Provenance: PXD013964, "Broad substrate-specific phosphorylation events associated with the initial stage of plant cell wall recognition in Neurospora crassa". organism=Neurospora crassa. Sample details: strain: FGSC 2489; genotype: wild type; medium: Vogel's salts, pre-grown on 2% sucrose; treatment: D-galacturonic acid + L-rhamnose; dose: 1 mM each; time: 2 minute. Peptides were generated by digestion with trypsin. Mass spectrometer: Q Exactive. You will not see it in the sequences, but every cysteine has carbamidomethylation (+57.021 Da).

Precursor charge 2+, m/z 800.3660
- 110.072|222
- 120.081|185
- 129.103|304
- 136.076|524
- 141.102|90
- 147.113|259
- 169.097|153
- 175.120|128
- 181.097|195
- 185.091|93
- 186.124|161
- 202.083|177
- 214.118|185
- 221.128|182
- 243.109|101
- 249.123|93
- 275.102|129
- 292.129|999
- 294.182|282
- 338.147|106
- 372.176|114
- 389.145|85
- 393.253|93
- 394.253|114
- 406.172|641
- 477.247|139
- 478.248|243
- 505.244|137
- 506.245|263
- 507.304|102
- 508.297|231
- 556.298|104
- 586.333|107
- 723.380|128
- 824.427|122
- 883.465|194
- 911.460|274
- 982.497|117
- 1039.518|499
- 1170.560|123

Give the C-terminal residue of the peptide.
Arginine [R].

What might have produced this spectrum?
SNNNMGASTFSNISR
Assignment confidence: high
Other candidates: none

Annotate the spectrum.
175.120 y1, 723.380 y6, 824.427 y7, 911.460 y8, 982.497 y9, 1039.518 y10, 1170.560 y11, 202.083 b2, 120.081 F immonium